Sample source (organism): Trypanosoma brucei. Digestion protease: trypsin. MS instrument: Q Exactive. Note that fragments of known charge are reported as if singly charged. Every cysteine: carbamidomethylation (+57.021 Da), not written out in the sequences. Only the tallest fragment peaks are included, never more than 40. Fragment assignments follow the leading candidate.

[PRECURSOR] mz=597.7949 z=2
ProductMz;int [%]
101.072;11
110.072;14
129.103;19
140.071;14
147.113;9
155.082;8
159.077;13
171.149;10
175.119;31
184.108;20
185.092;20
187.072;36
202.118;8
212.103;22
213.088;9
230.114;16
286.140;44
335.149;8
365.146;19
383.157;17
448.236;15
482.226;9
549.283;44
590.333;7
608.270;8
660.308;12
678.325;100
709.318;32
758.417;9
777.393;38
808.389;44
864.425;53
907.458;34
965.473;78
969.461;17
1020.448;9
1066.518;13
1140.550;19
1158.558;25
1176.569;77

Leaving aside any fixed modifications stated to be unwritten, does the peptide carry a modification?
Negative.

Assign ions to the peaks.
175.12: y1, 335.15: y2, 448.24: y3, 549.28: y4, 678.33: y5, 777.39: y6, 864.43: y7, 965.47: y8, 1066.52: y9, 230.11: b2, 660.31: y5-H2O, 212.10: b2-H2O, 213.09: b2-NH3, 101.07: a1, 202.12: a2

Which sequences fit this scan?
QTTSVETLCR (confidence 99%)